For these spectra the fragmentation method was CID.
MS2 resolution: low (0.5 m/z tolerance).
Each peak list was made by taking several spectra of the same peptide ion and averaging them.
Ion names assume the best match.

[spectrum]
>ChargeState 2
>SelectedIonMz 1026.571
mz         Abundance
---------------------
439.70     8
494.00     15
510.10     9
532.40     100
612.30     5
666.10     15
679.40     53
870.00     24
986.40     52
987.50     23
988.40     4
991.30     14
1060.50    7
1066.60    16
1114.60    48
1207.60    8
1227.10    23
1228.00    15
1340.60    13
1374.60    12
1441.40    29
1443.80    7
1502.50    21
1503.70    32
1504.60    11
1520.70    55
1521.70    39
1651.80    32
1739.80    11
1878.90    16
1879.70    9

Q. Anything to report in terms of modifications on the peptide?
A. Yes. Reportable: carbamidomethylation on C11.

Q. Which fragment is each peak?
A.
532.40: y(4)
679.40: y(5) +F
986.40: y(7) +C[Carbamidomethyl]F
1114.60: y(8) +Q
1340.60: y(10) +LL
1651.80: y(13) +PIT
870.00: y(14)²⁺ +S
1066.60: b(10)
1520.70: b(13) +C[Carbamidomethyl]FF
1503.70: b(13)-NH3
987.50: y(7) 13C
1504.60: b(13)-NH3 13C
1521.70: b(13) 13C

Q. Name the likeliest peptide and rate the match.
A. TVISPITLLQC[Carbamidomethyl]FFPLFR, confident

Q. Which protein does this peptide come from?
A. Protein sda1 (sda1, Q10342), residues 112 to 128.

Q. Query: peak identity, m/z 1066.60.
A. m/z 1066.60, ion b(10), the first 10 residues (TVISPITLLQ), charge 1+.

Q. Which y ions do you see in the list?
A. y4, y5, y7, y8, y10, y13 and y14.